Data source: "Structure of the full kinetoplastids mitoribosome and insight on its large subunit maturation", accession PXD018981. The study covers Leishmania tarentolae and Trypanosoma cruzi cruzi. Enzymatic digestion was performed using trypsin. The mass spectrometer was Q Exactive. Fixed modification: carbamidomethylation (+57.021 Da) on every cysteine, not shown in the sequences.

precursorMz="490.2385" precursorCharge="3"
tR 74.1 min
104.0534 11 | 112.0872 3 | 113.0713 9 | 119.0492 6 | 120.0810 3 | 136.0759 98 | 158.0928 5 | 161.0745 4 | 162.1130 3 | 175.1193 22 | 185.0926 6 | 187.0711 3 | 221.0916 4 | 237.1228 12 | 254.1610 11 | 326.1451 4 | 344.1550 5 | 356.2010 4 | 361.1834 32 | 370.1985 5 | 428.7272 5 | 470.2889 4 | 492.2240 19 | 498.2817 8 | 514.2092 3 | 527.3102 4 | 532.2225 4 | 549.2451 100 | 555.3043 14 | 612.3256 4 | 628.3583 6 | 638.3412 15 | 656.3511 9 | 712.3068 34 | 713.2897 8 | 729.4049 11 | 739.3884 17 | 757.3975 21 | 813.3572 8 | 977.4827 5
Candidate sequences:
1. RPPFGTTYGMGER - high
Mods: none
Molecular formula: C64H97N19O19S
Error: +0.5 ppm
Share of listed intensity explained: 88%
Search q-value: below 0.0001
Protein: Uncharacterized protein (LtaPh_1612200, A0A640KCQ4)
Location: 1006-1018
Order taken from the database: R1-P2, P3-F4, G11-E12
Peak assignments: y1 = 175.1193 | y3 = 361.1834 | y4 = 492.2240 | y5 = 549.2451 | y6 = 712.3068 | y7 = 813.3572 | b2 = 254.1610 | b4 = 498.2817 | b5 = 555.3043 | b6 = 656.3511 | b7 = 757.3975 | b9 = 977.4827 | y1-NH3 = 158.0928 | y3-NH3 = 344.1550 | y5-NH3 = 532.2225 | b6-H2O = 638.3412 | b7-H2O = 739.3884 | b7-H2O^2 = 370.1985 | a4 = 470.2889 | a5 = 527.3102 | a6 = 628.3583 | a7 = 729.4049 | int GE = 187.0711 | int YG = 221.0916 | immonium M = 104.0534 | immonium R-NH3 = 112.0872 | immonium F = 120.0810 | immonium Y = 136.0759